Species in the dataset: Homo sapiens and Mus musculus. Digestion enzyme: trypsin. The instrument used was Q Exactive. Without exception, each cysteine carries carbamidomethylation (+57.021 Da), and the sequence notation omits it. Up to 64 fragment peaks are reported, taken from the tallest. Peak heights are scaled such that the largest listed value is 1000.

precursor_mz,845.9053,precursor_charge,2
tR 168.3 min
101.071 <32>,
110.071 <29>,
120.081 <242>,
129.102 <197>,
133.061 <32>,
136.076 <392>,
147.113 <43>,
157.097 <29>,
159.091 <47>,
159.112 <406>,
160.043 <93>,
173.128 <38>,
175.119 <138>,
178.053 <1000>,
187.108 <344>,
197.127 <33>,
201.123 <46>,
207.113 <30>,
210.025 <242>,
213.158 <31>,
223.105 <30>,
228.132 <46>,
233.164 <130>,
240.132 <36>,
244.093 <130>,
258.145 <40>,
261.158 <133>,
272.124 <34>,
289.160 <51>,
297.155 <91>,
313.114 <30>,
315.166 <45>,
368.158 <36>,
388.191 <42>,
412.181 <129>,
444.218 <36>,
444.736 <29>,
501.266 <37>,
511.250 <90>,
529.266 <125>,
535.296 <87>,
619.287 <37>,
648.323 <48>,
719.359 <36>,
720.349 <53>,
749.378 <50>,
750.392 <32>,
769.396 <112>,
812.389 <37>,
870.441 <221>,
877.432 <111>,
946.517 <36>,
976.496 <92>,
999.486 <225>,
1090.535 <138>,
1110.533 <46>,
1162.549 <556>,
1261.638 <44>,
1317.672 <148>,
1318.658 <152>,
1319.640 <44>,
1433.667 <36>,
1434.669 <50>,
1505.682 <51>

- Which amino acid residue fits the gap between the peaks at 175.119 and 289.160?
  Between the peaks lies a gap of 114.041, matching asparagine (N), for which the residue mass is 114.043.

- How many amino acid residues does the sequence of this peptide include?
  Residue count: 15.

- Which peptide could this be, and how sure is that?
  SVADGVYETSFFVNR
Certainty: confident

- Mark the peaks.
  y1 at 175.119 | y2 at 289.160 | y4 at 535.296 | y6 at 769.396 | y7 at 870.441 | y8 at 999.486 | y9 at 1162.549 | y11 at 1318.658 | y12 at 1433.667 | b2 at 187.108 | b3 at 258.145 | b6 at 529.266 | b3-H2O at 240.132 | b5-H2O at 412.181 | b6-H2O at 511.250 | a2 at 159.112 | a6 at 501.266 | int. GV-CO at 129.102 | int. GV at 157.097 | int. ADG at 244.093 | int. DGV at 272.124 | imm F at 120.081 | imm Y at 136.076 | y12 iso1 at 1434.669

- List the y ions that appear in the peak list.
  y1, y2, y4, y6, y7, y8, y9, y11 and y12.

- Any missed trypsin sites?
  The peptide contains none.

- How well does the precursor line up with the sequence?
  Computed m/z 845.9072, giving -2.2 ppm error.